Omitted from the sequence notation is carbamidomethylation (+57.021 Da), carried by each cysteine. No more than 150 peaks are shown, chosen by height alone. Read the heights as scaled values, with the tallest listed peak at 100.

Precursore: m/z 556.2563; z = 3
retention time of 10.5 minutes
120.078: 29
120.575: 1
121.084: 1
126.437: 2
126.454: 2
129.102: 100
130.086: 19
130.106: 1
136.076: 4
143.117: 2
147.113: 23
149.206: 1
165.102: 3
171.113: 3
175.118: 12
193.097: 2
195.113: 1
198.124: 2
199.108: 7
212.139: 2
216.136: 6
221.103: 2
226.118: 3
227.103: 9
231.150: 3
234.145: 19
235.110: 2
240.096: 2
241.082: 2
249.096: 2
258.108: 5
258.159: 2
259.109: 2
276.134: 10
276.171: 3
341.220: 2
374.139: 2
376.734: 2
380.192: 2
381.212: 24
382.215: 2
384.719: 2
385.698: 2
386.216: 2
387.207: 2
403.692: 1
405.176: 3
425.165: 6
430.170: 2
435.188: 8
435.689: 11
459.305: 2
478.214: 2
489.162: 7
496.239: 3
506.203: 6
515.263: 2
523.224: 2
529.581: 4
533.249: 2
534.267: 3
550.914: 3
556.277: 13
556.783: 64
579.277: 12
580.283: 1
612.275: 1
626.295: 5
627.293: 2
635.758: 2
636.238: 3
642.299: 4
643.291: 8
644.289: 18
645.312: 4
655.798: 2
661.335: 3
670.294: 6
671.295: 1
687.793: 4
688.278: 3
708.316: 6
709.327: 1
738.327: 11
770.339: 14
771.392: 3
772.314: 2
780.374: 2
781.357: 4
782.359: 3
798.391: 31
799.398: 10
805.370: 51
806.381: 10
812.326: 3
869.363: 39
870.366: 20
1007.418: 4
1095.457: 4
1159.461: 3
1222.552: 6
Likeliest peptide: KFQEQHPEM(+15.99)DFSK
Confidence in the match: confident
Also possible: nothing close
Modifications: oxidation on M9
Chemical formula: C73H107N19O24S
Theoretical neutral mass: 1665.7457 Da
Error: +0.8 ppm
Bonds covered: 8 of 12
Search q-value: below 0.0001
From protein: Nuclear movement protein nudC (SMACR_05775, A0A8S8ZL94)
Location: 176-188
Taxon: Sordaria macrospora
Neutral mass: 1665.747 Da
Peak assignments:
| m/z | ion |
|---|---|
| 129.102 | y1-H2O |
| 805.370 | y7-CH4SO |
| 869.363 | y7 |
| 798.391 | b6 |
| 120.078 | imm F |
| 381.212 | y3 |
| 147.113 | y1 |
| 870.366 | y7 isotope |
| 130.086 | y1-NH3 |
| 234.145 | y2 |
| 579.277 | y5-CH4SO |
| 799.398 | b6 isotope |
| 435.188 | y7++ |
| 489.162 | internal PEM(+15.99)D |
| 708.316 | y6-CH4SO |
| 1222.552 | b10-CH4SO |
| 216.136 | y2-H2O |
| 781.357 | b6-NH3 |
| 687.793 | y11-NH3++ |
| 496.239 | y4 |
| 782.359 | b6-NH3 isotope |
| 405.176 | internal FQE |
| 276.171 | b2 |
| 661.335 | b5 |
| 772.314 | y6 |
| 387.207 | b3-NH3 |
| 515.263 | b4-H2O |
| 386.216 | b3-H2O |
| 374.139 | internal PEM(+15.99) |
| 780.374 | b6-H2O |
| 523.224 | internal QEQH |
| 258.159 | b2-H2O |
| 382.215 | y3 isotope |
| 130.106 | y1-H2O isotope |
| 580.283 | y5-CH4SO isotope |

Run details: The sample comes from Sordaria macrospora. The sample: strain: R19027 (wild type); genotype: wild type; genome: PRJNA391581; material: mycelium; time: 7 days; medium: BMM liquid medium; method: trypsin digestion, pH 8. The protease used was trypsin.